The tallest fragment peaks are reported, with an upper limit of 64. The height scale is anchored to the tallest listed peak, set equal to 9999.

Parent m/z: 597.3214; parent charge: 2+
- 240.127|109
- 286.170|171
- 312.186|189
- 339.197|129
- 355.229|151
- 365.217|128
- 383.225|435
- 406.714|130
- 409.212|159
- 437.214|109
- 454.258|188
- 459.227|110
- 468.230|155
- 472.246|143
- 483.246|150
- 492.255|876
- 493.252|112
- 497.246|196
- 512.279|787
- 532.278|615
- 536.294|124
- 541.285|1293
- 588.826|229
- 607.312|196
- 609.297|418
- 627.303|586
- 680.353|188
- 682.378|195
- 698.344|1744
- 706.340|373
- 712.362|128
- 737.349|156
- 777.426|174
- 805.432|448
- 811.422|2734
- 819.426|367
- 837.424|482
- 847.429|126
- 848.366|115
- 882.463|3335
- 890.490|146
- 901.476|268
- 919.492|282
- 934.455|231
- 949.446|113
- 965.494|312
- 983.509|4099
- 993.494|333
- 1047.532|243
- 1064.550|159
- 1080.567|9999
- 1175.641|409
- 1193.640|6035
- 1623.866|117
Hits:
1. IPTALADHVEK, secure, 99%
PTMs: none
Molecular formula: C53H88N14O17
Error: -14.2 ppm
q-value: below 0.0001
Species: Periconia digitata
Measured neutral mass: 1192.628 Da
Order not fixed by the main ion series: V9-E10
Peak assignments:
512.279	y4+
627.303	y5+
698.344	y6+
811.422	y7+
882.463	y8+
983.509	y9+
492.255	y9++
1080.567	y10+
312.186	b3+
383.225	b4+
682.378	b7+
819.426	b8+
1047.532	b10+
609.297	y5-H2O+
965.494	y9-H2O+
483.246	y9-H2O++
532.278	y10-NH3++
365.217	b4-H2O+
355.229	a4+
1193.640	p+
454.258	internal-PTALA

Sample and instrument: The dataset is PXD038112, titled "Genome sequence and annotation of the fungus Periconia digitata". The origin of the sample is Periconia digitata. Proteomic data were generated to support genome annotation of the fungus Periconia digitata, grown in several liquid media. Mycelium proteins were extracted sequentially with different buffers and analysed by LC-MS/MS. Recorded for this sample: strain: Y3 (CNCM I-4278); material: mycelium. The proteins underwent trypsin digestion. Spectra from timsTOF Pro.